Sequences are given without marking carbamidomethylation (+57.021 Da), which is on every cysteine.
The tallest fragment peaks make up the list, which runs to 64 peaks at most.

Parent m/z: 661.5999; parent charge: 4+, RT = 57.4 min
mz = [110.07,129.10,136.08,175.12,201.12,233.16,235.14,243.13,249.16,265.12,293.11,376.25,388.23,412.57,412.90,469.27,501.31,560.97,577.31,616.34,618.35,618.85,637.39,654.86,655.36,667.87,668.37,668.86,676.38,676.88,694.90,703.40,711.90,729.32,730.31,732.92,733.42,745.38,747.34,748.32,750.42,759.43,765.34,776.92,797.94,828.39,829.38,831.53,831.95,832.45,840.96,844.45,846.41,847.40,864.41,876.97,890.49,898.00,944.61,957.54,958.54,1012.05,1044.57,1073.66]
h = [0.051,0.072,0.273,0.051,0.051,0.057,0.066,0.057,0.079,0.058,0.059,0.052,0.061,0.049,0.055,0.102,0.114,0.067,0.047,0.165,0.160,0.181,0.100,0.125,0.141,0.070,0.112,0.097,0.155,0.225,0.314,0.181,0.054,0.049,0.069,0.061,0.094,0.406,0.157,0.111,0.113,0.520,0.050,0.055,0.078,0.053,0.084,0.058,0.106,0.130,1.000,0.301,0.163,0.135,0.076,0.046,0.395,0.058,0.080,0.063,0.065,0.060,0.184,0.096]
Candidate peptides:
1. IYNTEGSVVYEDSLELEKVVTKK - confident, 99%
PTMs: none
Formula: C118H191N27O41
Calculated monoisotopic mass: 2642.3691 Da
Mass error: +0.5 ppm
Explained intensity: 46%
Cleavages seen: 11 of 22
Source protein: Transcription regulatory protein SNF2 (SNF2, P22082)
Position in protein: 1629-1651
Taxon: Saccharomyces cerevisiae
Neutral mass: 2642.370 Da
Ions assigned: y3 = 376.25; y7 = 831.53; y8 = 944.61; y9 = 1073.66; y11++ = 637.39; y12++ = 694.90; y13++ = 759.43; y14++ = 840.96; y14+++ = 560.97; y15++ = 890.49; y18++ = 1012.05; b7 = 765.34; b8 = 864.41; y1-H2O = 129.10; y13-H2O++ = 750.42; y14-H2O++ = 831.95; a2 = 249.16; internal SL = 201.12; internal LE = 243.13; internal YE-CO = 265.12; internal YE = 293.11; Y immonium = 136.08; y14-H2O++ isotope = 832.45

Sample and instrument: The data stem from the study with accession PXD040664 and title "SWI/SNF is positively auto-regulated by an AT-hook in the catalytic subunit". In terms of species, the sample is from Saccharomyces cerevisiae. FLAG-purified SWI/SNF with 29N59 nucleosomes and Gal4-VP16, BS3 crosslinked, TCA precipitated, reduced, alkylated, trypsin digested, C18 desalted, strong cation exchange fractionated; LTQ Orbitrap Elite; pLink and Nexus crosslink search. The sample: material: purified SWI/SNF complex bound to nucleosomes; treatment: BS3 crosslinking; dose: 115 uM BS3; time: 2 h crosslinking. Enzymatic digestion was performed using trypsin. Acquired on LTQ Orbitrap Elite with HCD.